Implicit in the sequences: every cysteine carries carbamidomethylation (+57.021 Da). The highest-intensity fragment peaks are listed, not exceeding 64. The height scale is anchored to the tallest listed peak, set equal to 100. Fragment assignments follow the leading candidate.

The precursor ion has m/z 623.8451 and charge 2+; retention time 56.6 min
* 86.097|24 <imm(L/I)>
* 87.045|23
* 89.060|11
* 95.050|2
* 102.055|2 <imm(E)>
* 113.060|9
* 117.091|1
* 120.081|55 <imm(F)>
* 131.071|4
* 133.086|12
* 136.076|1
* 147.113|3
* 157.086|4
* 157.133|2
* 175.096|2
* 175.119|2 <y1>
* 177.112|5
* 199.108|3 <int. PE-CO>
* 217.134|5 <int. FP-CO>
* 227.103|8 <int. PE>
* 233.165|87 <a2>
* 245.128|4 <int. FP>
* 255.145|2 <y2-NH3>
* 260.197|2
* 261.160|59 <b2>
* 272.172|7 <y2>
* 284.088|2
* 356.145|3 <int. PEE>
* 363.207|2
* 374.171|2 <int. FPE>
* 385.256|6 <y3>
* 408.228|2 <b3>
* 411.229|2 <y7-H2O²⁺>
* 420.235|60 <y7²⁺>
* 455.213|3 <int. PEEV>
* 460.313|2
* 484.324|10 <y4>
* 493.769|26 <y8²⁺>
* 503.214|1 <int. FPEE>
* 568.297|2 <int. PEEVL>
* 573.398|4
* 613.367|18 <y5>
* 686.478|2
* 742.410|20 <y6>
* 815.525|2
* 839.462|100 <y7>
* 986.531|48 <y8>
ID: FIFPEEVLPR - 0.99
Modified residues: none
Precursor error: -0.1 ppm
Intensity explained: 85%
Backbone bonds with an ion: 8 of 9
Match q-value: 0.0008
Taxon: Synechocystis sp.
Order not shown by the fragments: F1-I2

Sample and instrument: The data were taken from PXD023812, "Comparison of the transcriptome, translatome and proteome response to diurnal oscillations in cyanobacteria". Organism: Synechocystis sp. PCC 6803 substr. GT-I. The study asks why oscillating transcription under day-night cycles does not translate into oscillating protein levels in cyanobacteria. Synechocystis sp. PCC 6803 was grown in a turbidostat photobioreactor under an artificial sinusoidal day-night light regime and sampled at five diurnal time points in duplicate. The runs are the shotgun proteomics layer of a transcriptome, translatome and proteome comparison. Recorded for this sample: strain: PCC 6803 substrain GT-I; material: cells; medium: BG-11; setting: turbidostat photobioreactor, artificial day-night light regime, 7% CO2. The proteins underwent trypsin digestion. Spectra were recorded on Q Exactive HF using HCD fragmentation.